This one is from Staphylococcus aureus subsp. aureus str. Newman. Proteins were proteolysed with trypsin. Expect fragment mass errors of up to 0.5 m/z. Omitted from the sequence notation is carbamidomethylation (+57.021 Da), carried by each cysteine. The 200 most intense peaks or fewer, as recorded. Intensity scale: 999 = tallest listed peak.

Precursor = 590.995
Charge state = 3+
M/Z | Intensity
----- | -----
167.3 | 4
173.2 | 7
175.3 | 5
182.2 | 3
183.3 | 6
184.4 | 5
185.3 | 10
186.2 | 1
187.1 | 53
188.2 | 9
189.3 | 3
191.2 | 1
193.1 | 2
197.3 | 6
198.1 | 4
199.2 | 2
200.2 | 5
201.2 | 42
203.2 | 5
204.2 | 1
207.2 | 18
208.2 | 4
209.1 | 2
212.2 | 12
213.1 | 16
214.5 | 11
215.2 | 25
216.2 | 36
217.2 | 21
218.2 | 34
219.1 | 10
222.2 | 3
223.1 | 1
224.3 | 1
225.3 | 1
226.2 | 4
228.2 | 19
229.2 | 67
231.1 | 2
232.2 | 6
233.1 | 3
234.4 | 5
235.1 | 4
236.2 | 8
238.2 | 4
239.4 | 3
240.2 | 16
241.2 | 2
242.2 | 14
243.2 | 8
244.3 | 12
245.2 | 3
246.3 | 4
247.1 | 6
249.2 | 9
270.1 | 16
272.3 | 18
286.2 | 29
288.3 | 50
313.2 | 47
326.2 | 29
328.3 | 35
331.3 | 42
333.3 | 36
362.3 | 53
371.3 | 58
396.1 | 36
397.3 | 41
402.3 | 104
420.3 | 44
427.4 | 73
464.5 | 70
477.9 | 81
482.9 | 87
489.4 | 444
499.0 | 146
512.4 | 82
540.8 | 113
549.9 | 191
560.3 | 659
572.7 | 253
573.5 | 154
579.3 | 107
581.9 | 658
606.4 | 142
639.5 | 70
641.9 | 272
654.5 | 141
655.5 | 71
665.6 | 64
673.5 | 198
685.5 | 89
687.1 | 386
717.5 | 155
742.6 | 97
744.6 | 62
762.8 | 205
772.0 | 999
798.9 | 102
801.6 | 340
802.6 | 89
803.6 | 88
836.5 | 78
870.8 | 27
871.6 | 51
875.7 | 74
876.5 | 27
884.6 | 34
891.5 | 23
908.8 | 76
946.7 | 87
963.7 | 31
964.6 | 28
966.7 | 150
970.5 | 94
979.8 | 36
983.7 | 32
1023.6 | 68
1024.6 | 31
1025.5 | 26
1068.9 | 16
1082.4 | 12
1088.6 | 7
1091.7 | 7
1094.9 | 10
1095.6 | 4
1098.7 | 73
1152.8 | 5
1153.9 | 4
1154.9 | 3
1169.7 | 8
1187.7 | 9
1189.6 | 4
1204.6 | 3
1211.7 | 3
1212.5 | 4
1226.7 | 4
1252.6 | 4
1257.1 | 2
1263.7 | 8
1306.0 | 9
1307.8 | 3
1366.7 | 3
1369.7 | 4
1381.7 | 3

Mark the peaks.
[(201.2, "a2"), (229.2, "b2"), (286.2, "b3"), (288.3, "y2"), (371.3, "a4"), (402.3, "y3"), (489.4, "y4"), (540.8, "b11-H2O(2+)"), (549.9, "b11(2+)"), (560.3, "y5"), (579.3, "y11(2+)"), (606.4, "b12(2+)"), (641.9, "b13(2+)"), (673.5, "y6"), (685.5, "b14(2+)"), (687.1, "y13(2+)"), (742.6, "b15(2+)"), (744.6, "y7"), (772.0, "y15(2+)"), (798.9, "b16(2+)"), (801.6, "y8"), (802.6, "y8 iso1"), (836.5, "y16(2+)"), (871.6, "b8"), (970.5, "b9"), (1098.7, "b11")]

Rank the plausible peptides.
VEGISKEQVGALASNIR
Certainty: very high
Not ruled out: -

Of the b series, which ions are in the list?
b2, b3, b8, b9, b11, b12, b13, b14, b15 and b16.